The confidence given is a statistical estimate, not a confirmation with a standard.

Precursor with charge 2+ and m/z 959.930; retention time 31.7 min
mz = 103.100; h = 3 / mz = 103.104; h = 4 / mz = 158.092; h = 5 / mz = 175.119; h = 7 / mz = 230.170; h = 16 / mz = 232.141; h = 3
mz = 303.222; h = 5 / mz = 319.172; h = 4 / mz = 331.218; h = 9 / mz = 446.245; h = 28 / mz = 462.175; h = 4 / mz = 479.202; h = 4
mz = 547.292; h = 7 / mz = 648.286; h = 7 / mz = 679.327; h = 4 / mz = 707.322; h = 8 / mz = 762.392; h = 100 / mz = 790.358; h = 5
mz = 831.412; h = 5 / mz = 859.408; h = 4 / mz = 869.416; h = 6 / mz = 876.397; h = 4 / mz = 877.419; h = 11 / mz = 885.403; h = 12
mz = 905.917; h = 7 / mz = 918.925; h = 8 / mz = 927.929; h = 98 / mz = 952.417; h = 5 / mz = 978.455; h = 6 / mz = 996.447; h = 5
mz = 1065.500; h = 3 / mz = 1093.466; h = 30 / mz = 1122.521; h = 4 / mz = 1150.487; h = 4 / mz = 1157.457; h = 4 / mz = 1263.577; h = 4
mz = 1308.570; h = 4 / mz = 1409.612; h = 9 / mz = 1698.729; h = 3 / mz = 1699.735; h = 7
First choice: [TMT6plex]-TDTC[Carbamidomethyl]M[Oxidation]STN[Deamidated]GLLC[Carbamidomethyl]SGR, 99%
PTMs: a TMT 6/10/11-plex tag on the N-terminus, carbamidomethylation on C4, oxidation on M5, deamidation on N8 and carbamidomethylation on C12
Monoisotopic mass: 1917.8433 Da
Share of listed intensity explained: 81%
Backbone bonds with an ion: 11 of 14
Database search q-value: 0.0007
Protein: Integrin beta-3 (Itgb3, Q8R2H2)
Species: Rattus norvegicus
Stretches of unproven order: S6-T7, G9-L11
Explained peaks: {"y7": 762.392, "precursor-CH4SO++": 927.929, "b8-CH4SO": 1093.466, "b2": 446.245, "tag ion": 230.170, "y8": 877.419, "y13-CH4SO": 1409.612, "b1": 331.218, "b4": 707.322, "b3": 547.292, "y1": 175.119, "y1-NH3": 158.092, "b5-CH4SO": 790.358, "a1": 303.222, "b9-CH4SO": 1150.487, "y3": 319.172, "a4": 679.327, "y4-NH3": 462.175, "y12-CH4SO": 1308.570, "y4": 479.202, "b10-CH4SO": 1263.577, "y8-H2O": 859.408, "b8": 1157.457, "y10": 1065.500, "y2": 232.141}

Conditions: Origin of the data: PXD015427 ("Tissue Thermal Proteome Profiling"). In terms of species, the sample is from Rattus norvegicus. The enzyme used for digestion was trypsin. Spectra were recorded on Q Exactive using HCD fragmentation.